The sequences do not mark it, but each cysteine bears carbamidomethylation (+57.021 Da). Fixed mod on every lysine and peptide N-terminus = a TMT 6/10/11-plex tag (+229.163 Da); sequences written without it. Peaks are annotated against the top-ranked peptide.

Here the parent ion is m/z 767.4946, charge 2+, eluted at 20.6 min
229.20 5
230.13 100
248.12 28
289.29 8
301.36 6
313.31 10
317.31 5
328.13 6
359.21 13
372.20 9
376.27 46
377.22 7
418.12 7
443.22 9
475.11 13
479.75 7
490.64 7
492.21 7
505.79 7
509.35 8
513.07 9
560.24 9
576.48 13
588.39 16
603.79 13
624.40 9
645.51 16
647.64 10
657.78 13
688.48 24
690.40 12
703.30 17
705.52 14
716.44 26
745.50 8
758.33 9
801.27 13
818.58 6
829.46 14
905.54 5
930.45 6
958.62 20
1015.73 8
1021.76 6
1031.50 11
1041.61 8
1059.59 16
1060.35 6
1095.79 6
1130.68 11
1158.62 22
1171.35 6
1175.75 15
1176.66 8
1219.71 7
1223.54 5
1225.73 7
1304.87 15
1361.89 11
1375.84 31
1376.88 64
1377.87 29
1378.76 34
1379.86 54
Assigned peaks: {"y1": 376.27, "y3": 576.48, "y4": 705.52, "y5": 818.58, "y6": 1175.75, "y6++": 588.39, "b1": 359.21, "b2": 716.44, "b3": 829.46, "b4": 958.62, "b4++": 479.75, "b5": 1059.59, "b6": 1158.62, "b5-H2O": 1041.61, "a2": 688.48, "a6": 1130.68, "p-H2O++": 758.33, "y1 iso1": 377.22, "y6 iso1": 1176.66}
Candidate: EKIETVK (confidence 0.99)
Modified residues: only the fixed ones | Error: +0.0 ppm | Matched intensity: 31% | Bonds covered: 6 of 6 | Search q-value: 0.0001 | Neutral mass: 1532.975 Da | Order not fixed by the main ion series: none

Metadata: Species sampled: Mus musculus. Proteins were subjected to digestion with trypsin. The instrument was Orbitrap Eclipse. Fragment m/z values are accurate only to about 0.5.